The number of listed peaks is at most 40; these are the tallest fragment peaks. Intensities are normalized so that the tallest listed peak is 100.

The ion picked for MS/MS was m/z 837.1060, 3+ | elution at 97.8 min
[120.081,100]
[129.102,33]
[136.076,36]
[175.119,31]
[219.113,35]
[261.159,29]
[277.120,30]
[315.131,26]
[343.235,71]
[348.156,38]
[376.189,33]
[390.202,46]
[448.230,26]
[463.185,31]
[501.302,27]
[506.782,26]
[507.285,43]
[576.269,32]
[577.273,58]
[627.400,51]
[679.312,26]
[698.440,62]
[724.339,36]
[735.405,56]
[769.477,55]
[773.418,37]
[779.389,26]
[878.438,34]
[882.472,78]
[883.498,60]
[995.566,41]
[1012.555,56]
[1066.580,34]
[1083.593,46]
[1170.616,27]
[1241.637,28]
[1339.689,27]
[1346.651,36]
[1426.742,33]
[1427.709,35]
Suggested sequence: RFPLIAANEASGTDALFSFSAPVK, probability 99%
Monoisotopic mass: 2508.3013 Da | Precursor error: -2.0 ppm | Backbone bonds with an ion: 12 of 23 | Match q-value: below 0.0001
Annotated peaks: [(343.235, "y3"), (501.302, "y5"), (735.405, "y7"), (882.472, "y8"), (995.566, "y9"), (1066.580, "y10"), (1339.689, "y13"), (1426.742, "y14"), (627.400, "b5"), (698.440, "b6"), (769.477, "b7"), (1012.555, "b9"), (506.782, "b9^2+"), (1083.593, "b10"), (1170.616, "b11"), (129.102, "y1-H2O"), (261.159, "internal-LF"), (315.131, "internal-ANE"), (120.081, "F immonium")]

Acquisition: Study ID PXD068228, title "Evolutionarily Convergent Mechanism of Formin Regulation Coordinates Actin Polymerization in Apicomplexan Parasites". Sample source (organism): Toxoplasma gondii ME49. Sample conditions: strain: ME49; extract: in-gel tryptic digest. The protease here was trypsin. Acquisition was done on Orbitrap Eclipse.